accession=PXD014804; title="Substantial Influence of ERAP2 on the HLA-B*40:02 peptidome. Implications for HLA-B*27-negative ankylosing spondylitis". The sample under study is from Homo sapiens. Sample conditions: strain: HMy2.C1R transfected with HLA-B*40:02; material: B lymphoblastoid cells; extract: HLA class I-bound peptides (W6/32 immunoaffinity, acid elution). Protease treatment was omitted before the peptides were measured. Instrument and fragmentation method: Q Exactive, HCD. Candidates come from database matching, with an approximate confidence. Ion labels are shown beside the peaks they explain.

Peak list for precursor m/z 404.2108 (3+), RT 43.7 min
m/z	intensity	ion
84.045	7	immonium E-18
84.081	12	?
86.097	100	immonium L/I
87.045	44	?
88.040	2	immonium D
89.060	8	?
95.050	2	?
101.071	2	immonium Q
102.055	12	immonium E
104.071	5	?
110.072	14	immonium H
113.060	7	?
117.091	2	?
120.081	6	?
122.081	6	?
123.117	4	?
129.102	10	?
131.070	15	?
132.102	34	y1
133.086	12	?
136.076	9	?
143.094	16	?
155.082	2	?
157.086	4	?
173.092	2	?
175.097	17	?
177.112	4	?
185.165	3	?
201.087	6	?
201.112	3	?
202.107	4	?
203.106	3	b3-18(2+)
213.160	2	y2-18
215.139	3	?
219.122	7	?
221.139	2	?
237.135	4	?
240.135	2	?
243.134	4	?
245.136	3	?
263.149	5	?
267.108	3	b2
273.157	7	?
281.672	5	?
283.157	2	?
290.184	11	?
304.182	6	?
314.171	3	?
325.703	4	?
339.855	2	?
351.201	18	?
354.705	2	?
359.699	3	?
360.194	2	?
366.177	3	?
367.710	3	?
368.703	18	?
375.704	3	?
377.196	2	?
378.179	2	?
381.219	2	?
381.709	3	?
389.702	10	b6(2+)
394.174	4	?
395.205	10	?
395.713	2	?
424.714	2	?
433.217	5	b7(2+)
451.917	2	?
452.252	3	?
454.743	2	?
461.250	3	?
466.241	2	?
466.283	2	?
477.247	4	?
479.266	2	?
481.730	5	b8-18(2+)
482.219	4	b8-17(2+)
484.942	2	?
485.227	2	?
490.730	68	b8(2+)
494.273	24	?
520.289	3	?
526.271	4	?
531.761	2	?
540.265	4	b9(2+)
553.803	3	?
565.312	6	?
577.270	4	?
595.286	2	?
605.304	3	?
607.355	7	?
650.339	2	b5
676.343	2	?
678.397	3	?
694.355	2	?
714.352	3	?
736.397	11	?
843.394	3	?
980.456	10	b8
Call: HERNLQSDVL (very high)
PTMs: none
Backbone bonds with an ion: 6 of 9
Source protein: ATP-dependent DNA/RNA helicase DHX36 (DHX36, Q9H2U1)
Residues: 337-346
Organism: Homo sapiens
Measured neutral mass: 1209.611 Da